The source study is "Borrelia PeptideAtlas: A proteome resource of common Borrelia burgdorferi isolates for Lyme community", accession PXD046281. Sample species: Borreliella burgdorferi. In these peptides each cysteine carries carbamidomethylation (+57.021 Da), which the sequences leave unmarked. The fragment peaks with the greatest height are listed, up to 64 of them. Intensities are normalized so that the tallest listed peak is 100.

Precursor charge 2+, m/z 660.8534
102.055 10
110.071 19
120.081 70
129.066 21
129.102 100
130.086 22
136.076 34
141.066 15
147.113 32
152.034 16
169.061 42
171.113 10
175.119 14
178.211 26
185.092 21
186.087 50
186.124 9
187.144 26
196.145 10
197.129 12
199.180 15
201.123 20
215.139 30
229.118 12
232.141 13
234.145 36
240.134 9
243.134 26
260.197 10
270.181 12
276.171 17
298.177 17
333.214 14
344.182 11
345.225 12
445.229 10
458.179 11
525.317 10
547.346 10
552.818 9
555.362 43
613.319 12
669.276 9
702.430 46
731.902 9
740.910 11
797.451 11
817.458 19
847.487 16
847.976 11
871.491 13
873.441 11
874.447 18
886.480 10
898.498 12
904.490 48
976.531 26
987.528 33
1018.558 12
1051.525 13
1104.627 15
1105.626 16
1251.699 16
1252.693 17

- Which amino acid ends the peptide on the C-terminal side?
  R = arginine.

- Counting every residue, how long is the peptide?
  Its length is 12 residues.

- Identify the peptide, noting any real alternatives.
  LGVM(ox)SDFPILGR
Confidence in the match: 0.99

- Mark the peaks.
  120.081 imm F
904.490 y8
702.430 y6
555.362 y5
987.528 y9-CH4SO
817.458 y7
175.119 y1
232.141 y2
1051.525 y9
270.181 b3
345.225 y3
886.480 y8-H2O
171.113 b2

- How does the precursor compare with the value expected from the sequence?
  The calculated value is m/z 660.8527, and the resulting error is +1.1 ppm.

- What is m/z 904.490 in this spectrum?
  m/z: 904.490 | Ion: y8 | Description: the last 8 residues (SDFPILGR), charge 1+

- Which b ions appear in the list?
  b2 and b3.